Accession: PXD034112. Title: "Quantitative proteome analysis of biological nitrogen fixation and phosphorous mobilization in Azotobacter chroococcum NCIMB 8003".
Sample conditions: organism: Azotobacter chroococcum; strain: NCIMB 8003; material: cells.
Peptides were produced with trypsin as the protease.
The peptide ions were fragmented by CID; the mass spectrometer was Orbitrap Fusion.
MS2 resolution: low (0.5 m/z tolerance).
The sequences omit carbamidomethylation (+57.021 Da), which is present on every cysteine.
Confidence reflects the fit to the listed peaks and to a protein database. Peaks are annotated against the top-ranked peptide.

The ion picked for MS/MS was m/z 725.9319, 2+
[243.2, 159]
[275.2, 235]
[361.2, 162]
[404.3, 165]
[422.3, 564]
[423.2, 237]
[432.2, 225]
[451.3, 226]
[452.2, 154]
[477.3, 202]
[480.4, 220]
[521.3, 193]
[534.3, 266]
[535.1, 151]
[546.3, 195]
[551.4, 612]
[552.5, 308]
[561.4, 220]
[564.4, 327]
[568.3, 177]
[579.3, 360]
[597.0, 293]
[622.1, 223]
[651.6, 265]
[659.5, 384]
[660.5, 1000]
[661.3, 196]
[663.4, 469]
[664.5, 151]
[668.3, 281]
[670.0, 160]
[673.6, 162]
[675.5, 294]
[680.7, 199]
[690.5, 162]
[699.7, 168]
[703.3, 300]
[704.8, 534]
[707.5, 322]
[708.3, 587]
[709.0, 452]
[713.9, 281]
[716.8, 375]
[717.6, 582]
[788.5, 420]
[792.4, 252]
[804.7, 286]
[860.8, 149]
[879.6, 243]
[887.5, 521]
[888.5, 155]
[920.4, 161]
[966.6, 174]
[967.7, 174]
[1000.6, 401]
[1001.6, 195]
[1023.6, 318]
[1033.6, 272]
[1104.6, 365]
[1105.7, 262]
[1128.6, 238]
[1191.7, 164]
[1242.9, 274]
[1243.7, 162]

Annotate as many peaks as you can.
y6	659.5
y7	788.5
y8	887.5
y9	1000.6
y10	1128.6
y11	1242.9
y11++	622.1
y12++	690.5
b4	451.3
b5	564.4
b6	663.4
b7	792.4
b8	920.4
b9	1033.6
b10	1104.6
b11	1191.7
b12++	660.5
y2-NH3	243.2
b5-H2O	546.3
precursor-H2O++	716.8
b6 iso1	664.5
y8 iso1	888.5
y9 iso1	1001.6
b10 iso1	1105.7
y11 iso1	1243.7

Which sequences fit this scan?
* AHNKLVEKLASQL, confident, 99%